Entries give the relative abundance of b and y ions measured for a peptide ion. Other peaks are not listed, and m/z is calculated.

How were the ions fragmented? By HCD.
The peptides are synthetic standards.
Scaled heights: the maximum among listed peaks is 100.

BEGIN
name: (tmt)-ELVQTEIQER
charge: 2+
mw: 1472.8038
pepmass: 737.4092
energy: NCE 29
| Peak m/z | Height | annotation |
| ---: | ---: | ---: |
| 175.119 | 81 | y1 |
| 304.162 | 4 | y2 |
| 359.213 | 82 | b1 |
| 432.220 | 10 | y3 |
| 472.297 | 60 | b2 |
| 545.304 | 77 | y4 |
| 571.365 | 64 | b3 |
| 674.347 | 10 | y5 |
| 699.424 | 49 | b4 |
| 775.394 | 30 | y6 |
| 800.472 | 27 | b5 |
| 903.453 | 61 | y7 |
| 929.514 | 100 | b6 |
| 1002.521 | 55 | y8 |
| 1042.598 | 44 | b7 |
| 1115.605 | 78 | y9 |
| 1170.657 | 25 | b8 |
| 1299.699 | 58 | b9 |
END

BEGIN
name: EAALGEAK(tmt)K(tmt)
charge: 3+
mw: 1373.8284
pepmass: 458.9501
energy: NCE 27
| Peak m/z | Height | annotation |
| ---: | ---: | ---: |
| 201.087 | 6 | b2 |
| 272.124 | 8 | b3 |
| 367.270 | 5 | y2^2 |
| 376.276 | 7 | y1 |
| 385.208 | 1 | b4 |
| 402.789 | 17 | y3^2 |
| 467.310 | 11 | y4^2 |
| 495.821 | 100 | y5^2 |
| 552.363 | 23 | y6^2 |
| 587.882 | 20 | y7^2 |
END

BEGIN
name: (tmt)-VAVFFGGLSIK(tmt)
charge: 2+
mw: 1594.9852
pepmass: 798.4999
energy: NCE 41
| Peak m/z | Height | annotation |
| ---: | ---: | ---: |
| 329.239 | 62 | b1 |
| 376.276 | 50 | y1 |
| 400.276 | 100 | b2 |
| 489.360 | 17 | y2 |
| 499.344 | 66 | b3 |
| 576.392 | 27 | y3 |
| 646.413 | 35 | b4 |
| 689.476 | 6 | y4 |
| 746.497 | 9 | y5 |
| 793.481 | 11 | b5 |
| 803.519 | 21 | y6 |
| 850.502 | 8 | b6 |
| 907.524 | 15 | b7 |
| 950.587 | 14 | y7 |
| 1020.608 | 7 | b8 |
| 1097.656 | 13 | y8 |
| 1107.640 | 6 | b9 |
| 1196.724 | 4 | y9 |
| 1267.761 | 6 | y10 |
END

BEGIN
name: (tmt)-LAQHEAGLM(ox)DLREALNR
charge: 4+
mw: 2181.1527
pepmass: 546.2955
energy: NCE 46
| Peak m/z | Height | annotation |
| ---: | ---: | ---: |
| 175.119 | 36 | y1 |
| 289.162 | 6 | y2 |
| 340.208 | 13 | b4^2 |
| 343.254 | 71 | b1 |
| 379.717 | 3 | y6^2 |
| 402.246 | 6 | y3 |
| 404.729 | 12 | b5^2 |
| 414.291 | 92 | b2 |
| 436.259 | 40 | y7^2 |
| 468.759 | 7 | b7^2 |
| 473.283 | 20 | y4 |
| 493.773 | 2 | y8^2 |
| 542.350 | 100 | b3 |
| 567.290 | 3 | y9^2 |
| 602.326 | 23 | y5 |
| 679.409 | 6 | b4 |
| 808.451 | 1 | b5 |
END

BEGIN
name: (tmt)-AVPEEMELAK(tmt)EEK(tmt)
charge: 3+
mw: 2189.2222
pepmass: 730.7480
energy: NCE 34
| Peak m/z | Height | annotation |
| ---: | ---: | ---: |
| 301.207 | 100 | b1 |
| 376.276 | 19 | y1 |
| 400.276 | 74 | b2 |
| 496.313 | 6 | y4^2 |
| 505.318 | 14 | y2 |
| 531.832 | 8 | y5^2 |
| 588.374 | 12 | y6^2 |
| 626.371 | 9 | b4 |
| 634.361 | 18 | y3 |
| 652.895 | 4 | y7^2 |
| 718.415 | 7 | y8^2 |
| 755.414 | 15 | b5 |
| 778.942 | 3 | b10^2 |
| 782.936 | 9 | y9^2 |
| 843.463 | 5 | b11^2 |
| 847.458 | 5 | y10^2 |
| 886.454 | 6 | b6 |
| 895.984 | 63 | y11^2 |
| 907.984 | 3 | b12^2 |
| 945.518 | 9 | y12^2 |
| 991.619 | 9 | y4 |
| 1015.497 | 13 | b7 |
| 1062.656 | 11 | y5 |
| 1128.581 | 5 | b8 |
| 1175.740 | 6 | y6 |
| 1199.618 | 4 | b9 |
| 1304.783 | 5 | y7 |
| 1435.823 | 3 | y8 |
| 1564.866 | 1 | y9 |
| 1693.908 | 2 | y10 |
| 1790.961 | 3 | y11 |
END

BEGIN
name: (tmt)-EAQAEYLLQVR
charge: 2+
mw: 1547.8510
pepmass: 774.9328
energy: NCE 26
| Peak m/z | Height | annotation |
| ---: | ---: | ---: |
| 175.119 | 75 | y1 |
| 274.187 | 14 | y2 |
| 359.213 | 100 | b1 |
| 402.246 | 25 | y3 |
| 430.250 | 40 | b2 |
| 515.330 | 16 | y4 |
| 558.308 | 48 | b3 |
| 628.414 | 10 | y5 |
| 629.346 | 22 | b4 |
| 758.388 | 81 | b5 |
| 791.477 | 60 | y6 |
| 920.520 | 21 | y7 |
| 921.452 | 66 | b6 |
| 991.557 | 48 | y8 |
| 1034.536 | 72 | b7 |
| 1119.616 | 39 | y9 |
| 1147.620 | 50 | b8 |
| 1190.653 | 78 | y10 |
| 1275.678 | 33 | b9 |
| 1374.747 | 28 | b10 |
END

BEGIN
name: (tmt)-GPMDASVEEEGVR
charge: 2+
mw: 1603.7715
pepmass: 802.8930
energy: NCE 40
| Peak m/z | Height | annotation |
| ---: | ---: | ---: |
| 175.119 | 86 | y1 |
| 274.187 | 7 | y2 |
| 287.192 | 60 | b1 |
| 331.209 | 89 | y3 |
| 384.244 | 7 | b2 |
| 460.251 | 49 | y4 |
| 515.285 | 15 | b3 |
| 589.294 | 37 | y5 |
| 630.312 | 100 | b4 |
| 701.349 | 22 | b5 |
| 718.337 | 8 | y6 |
| 788.381 | 45 | b6 |
| 817.405 | 7 | y7 |
| 887.449 | 17 | b7 |
| 904.437 | 11 | y8 |
| 975.474 | 64 | y9 |
| 1016.492 | 18 | b8 |
| 1090.501 | 10 | y10 |
| 1145.535 | 8 | b9 |
| 1221.542 | 3 | y11 |
| 1274.577 | 4 | b10 |
| 1318.594 | 8 | y12 |
| 1331.599 | 5 | b11 |
END

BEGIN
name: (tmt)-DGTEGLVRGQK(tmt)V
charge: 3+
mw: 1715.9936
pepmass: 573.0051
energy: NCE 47
| Peak m/z | Height | annotation |
| ---: | ---: | ---: |
| 345.197 | 33 | b1 |
| 402.219 | 11 | b2 |
| 408.766 | 3 | y5^2 |
| 475.344 | 22 | y2 |
| 503.266 | 27 | b3 |
| 529.296 | 7 | b8^2 |
| 543.353 | 18 | y8^2 |
| 603.403 | 6 | y3 |
| 621.836 | 3 | b10^2 |
| 632.309 | 30 | b4 |
| 660.424 | 41 | y4 |
| 686.909 | 17 | y11^2 |
| 689.330 | 100 | b5 |
| 802.414 | 43 | b6 |
| 901.483 | 11 | b7 |
END

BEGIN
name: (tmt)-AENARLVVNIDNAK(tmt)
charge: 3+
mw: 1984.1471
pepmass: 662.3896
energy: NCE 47
| Peak m/z | Height | annotation |
| ---: | ---: | ---: |
| 301.207 | 69 | b1 |
| 376.276 | 95 | y1 |
| 386.219 | 80 | b5^2 |
| 430.250 | 85 | b2 |
| 442.761 | 19 | b6^2 |
| 447.313 | 47 | y2 |
| 492.295 | 20 | b7^2 |
| 541.830 | 11 | b8^2 |
| 544.293 | 100 | b3 |
| 561.356 | 59 | y3 |
| 598.851 | 27 | b9^2 |
| 615.330 | 51 | b4 |
| 655.393 | 5 | b10^2 |
| 676.383 | 28 | y4 |
| 712.907 | 26 | b11^2 |
| 769.928 | 5 | b12^2 |
| 771.431 | 11 | b5 |
| 789.467 | 7 | y5 |
| 884.515 | 4 | b6 |
| 903.510 | 8 | y6 |
| 983.584 | 3 | b7 |
| 1002.578 | 4 | y7 |
| 1082.652 | 3 | b8 |
| 1196.695 | 12 | b9 |
| 1424.806 | 5 | b11 |
END

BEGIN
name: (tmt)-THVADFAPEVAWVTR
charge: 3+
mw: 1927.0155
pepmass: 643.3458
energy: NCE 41
| Peak m/z | Height | annotation |
| ---: | ---: | ---: |
| 175.119 | 13 | y1 |
| 234.642 | 16 | b2^2 |
| 276.167 | 5 | y2 |
| 284.176 | 23 | b3^2 |
| 319.695 | 15 | b4^2 |
| 331.218 | 12 | b1 |
| 375.235 | 6 | y3 |
| 377.208 | 100 | b5^2 |
| 450.742 | 4 | b6^2 |
| 468.277 | 83 | b2 |
| 479.261 | 1 | y8^2 |
| 486.261 | 4 | b7^2 |
| 561.314 | 12 | y4 |
| 567.345 | 15 | b3 |
| 632.352 | 20 | y5 |
| 638.382 | 7 | b4 |
| 731.420 | 25 | y6 |
| 753.409 | 40 | b5 |
| 860.462 | 15 | y7 |
| 900.478 | 7 | b6 |
| 957.515 | 40 | y8 |
| 971.515 | 4 | b7 |
| 1028.552 | 4 | y9 |
| 1175.621 | 2 | y10 |
| 1290.648 | 1 | y11 |
END